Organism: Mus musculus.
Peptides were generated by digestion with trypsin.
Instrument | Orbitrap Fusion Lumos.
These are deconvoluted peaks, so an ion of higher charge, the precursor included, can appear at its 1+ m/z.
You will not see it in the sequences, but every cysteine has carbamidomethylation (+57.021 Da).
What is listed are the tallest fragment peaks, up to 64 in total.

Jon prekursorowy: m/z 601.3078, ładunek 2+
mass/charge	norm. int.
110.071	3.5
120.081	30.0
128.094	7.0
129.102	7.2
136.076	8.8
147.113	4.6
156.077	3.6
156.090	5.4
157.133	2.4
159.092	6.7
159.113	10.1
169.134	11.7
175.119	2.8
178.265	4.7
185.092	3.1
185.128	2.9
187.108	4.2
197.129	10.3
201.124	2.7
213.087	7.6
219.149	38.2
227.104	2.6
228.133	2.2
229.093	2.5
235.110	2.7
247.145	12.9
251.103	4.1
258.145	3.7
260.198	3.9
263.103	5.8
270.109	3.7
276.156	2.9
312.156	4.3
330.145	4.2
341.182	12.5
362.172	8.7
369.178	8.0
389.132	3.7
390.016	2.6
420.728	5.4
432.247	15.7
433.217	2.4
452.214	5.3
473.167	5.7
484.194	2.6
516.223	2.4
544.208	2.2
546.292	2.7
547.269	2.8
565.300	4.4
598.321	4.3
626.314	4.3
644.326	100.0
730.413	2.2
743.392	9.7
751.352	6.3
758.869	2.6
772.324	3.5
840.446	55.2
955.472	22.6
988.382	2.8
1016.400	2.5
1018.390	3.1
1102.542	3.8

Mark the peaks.
  147.11 y1+
  276.16 y2+
  432.25 y4+
  547.27 y5+
  644.33 y6+
  743.39 y7+
  840.45 y8+
  420.73 y8++
  955.47 y9+
  1102.54 y10+
  247.15 b2+
  362.17 b3+
  129.10 y1-H2O+
  258.15 y2-H2O+
  626.31 y6-H2O+
  219.15 a2+
  169.13 PV-CO internal
  185.09 DP-CO internal
  197.13 PV internal
  213.09 DP internal
  235.11 FD-CO internal
  263.10 FD internal
  270.11 PDG internal
  312.16 DPV internal
  369.18 VPDG internal
  565.30 PVPDGV internal
  120.08 imm(F)

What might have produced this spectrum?
VFDPVPDGVT(+27.99)K
Probability: 90%

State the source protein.
ATP-dependent RNA helicase A (Dhx9, O70133), residues 700 to 710.